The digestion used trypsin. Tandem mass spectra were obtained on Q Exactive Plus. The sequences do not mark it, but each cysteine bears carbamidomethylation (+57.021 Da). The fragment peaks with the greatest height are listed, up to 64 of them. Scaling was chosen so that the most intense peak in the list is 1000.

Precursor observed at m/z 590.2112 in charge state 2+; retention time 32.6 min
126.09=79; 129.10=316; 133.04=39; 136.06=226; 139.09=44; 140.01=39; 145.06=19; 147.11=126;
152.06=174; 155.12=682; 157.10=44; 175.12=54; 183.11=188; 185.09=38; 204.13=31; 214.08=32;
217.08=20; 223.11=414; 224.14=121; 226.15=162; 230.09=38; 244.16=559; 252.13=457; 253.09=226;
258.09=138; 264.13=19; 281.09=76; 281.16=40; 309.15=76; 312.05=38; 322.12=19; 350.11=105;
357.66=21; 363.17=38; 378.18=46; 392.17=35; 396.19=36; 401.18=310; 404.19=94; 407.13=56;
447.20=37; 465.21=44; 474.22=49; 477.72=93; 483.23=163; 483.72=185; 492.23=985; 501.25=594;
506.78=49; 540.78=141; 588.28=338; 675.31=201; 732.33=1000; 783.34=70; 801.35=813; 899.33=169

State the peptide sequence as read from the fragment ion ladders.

The precursor sits at m/z 590.2112 with charge 2+, so the neutral mass is 1178.408 Da.

y series read C-terminus first; origin at water plus a proton (19.018):
y1 147.11: +128.09 = K
y2 244.16: +97.05 = P
y3 404.19: +160.03 = C(+57.02)
y4 501.25: +97.06 = P
y5 588.28: +87.03 = S
y6 675.31: +87.03 = S
y7 732.33: +57.02 = G
y8 899.33: +167.00 = S(+79.97)
What remains between the final y ion and the whole peptide (MH+)? 280.09 = a gap, left open

From these steps alone: [280.09]S[+79.9663]GSSPCPK.

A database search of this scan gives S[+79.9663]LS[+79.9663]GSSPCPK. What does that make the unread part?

280.09 = S[+79.9663]L (calculated 280.082)
The whole peptide comes to 1178.408 Da, against 1178.408 measured.

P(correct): 0.99
What each peak is:
- 147.11: y1
- 244.16: y2
- 404.19: y3
- 501.25: y4
- 588.28: y5
- 675.31: y6
- 732.33: y7
- 899.33: y8
- 281.09: b2
- 129.10: y1-H2O
- 226.15: y2-H2O
- 357.66: y7-H2O 2+
- 801.35: y8-H3PO4
- 401.18: y8-H3PO4 2+
- 183.11: b2-H3PO4
- 350.11: b3-H3PO4
- 407.13: b4-H3PO4
- 140.01: a1
- 253.09: a2
- 145.06: GS internal
- 157.10: SP-CO internal
- 185.09: SP internal
- 230.09: PC-CO internal
- 258.09: PC internal
- 133.04: imm C(cam)